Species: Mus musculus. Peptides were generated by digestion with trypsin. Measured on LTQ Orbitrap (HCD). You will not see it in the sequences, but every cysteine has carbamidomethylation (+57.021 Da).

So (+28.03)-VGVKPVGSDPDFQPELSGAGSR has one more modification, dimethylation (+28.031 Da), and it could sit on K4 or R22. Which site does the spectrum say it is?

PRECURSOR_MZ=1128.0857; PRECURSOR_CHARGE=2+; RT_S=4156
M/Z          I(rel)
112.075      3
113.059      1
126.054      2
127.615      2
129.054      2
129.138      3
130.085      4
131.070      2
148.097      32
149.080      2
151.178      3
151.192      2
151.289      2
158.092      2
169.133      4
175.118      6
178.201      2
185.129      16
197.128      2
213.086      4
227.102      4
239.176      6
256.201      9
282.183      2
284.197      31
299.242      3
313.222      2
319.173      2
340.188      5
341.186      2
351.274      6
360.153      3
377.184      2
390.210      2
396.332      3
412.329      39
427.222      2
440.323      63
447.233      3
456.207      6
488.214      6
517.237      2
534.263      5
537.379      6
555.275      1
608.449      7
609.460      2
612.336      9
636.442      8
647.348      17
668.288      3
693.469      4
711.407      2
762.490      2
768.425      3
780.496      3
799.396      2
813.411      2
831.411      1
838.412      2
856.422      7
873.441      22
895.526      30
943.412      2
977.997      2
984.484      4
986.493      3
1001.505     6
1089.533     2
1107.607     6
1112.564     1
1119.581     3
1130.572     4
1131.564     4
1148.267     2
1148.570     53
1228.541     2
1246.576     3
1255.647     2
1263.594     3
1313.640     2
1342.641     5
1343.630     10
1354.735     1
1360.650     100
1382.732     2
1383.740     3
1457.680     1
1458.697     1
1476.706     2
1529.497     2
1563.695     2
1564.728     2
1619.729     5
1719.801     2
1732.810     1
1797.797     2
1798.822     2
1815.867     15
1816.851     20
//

K4 carries the modification: (+28.03)-VGVK(+28.03)PVGSDPDFQPELSGAGSR. The observation of b4 at 440.323, y11 at 1148.570 and y13 at 1360.650 is consistent with K4 and inconsistent with R22.

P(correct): 90%
Assigned peaks:
ion	m/z
y1	175.118
y3	319.173
y4	390.210
y5	447.233
y6	534.263
y7	647.348
y9	873.441
y10	1001.505
y11	1148.570
y12	1263.594
y13	1360.650
y16	1619.729
y18	1815.867
y19^2	986.493
b2	185.129
b3	284.197
b4	440.323
b5	537.379
b6	636.442
b7	693.469
b8	780.496
b9	895.526
b11	1107.607
b13	1382.732
y1-NH3	158.092
y6-NH3	517.237
y9-NH3	856.422
y10-NH3	984.484
y12-NH3	1246.576
y13-H2O	1342.641
y13-NH3	1343.630
y18-NH3	1798.822
b8-H2O	762.490
a3	256.201
a4	412.329
a6	608.449
a13	1354.735
precursor-NH3^2	1119.581
internal-PV-CO	169.133
internal-PV	197.128
internal-DP	213.086
internal-PE	227.102
internal-GVK(+28.03)	313.222
internal-PEL	340.188
internal-PDF	360.153
internal-PELS	427.222
internal-PVGSD	456.207
internal-PDFQ	488.214
internal-PELSGA	555.275
b13 M+1	1383.740